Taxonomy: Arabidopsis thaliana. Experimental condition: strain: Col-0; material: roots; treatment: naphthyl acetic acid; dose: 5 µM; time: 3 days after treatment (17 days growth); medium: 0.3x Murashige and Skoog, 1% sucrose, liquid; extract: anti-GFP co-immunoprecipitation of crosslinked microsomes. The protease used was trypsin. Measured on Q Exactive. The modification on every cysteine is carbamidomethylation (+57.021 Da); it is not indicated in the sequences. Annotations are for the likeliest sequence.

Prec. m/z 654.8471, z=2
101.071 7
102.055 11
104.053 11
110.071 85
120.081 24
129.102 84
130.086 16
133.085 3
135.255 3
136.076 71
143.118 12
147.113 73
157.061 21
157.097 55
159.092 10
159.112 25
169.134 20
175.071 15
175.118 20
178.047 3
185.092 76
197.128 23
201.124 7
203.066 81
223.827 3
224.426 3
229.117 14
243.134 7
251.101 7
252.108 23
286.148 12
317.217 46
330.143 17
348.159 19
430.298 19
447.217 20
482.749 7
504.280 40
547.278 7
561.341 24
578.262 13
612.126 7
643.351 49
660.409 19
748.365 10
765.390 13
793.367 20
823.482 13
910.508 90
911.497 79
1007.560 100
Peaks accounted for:
147.113 y1 +K
317.217 y3 +GI
430.298 y4 +L
561.341 y5 +M
660.409 y6 +V
823.482 y7 +Y
910.508 y8 +S
1007.560 y9 +P
504.280 y9^2
203.066 b2 +SD
129.102 y1-H2O
130.086 y1-NH3
175.071 a2
157.097 internal PS-CO
169.134 internal VP-CO
185.092 internal PS
197.128 internal VP
251.101 internal SY
578.262 internal PSYVM
104.053 imm. M
136.076 imm. Y
Call: SDVPSYVMLGIK
Confidence: 0.99
Molecular formula: C59H97N13O18S
Calculated monoisotopic mass: 1307.6795 Da
Share of listed intensity explained: 62%
Bond coverage: 9 of 11
Measured neutral mass: 1307.680 Da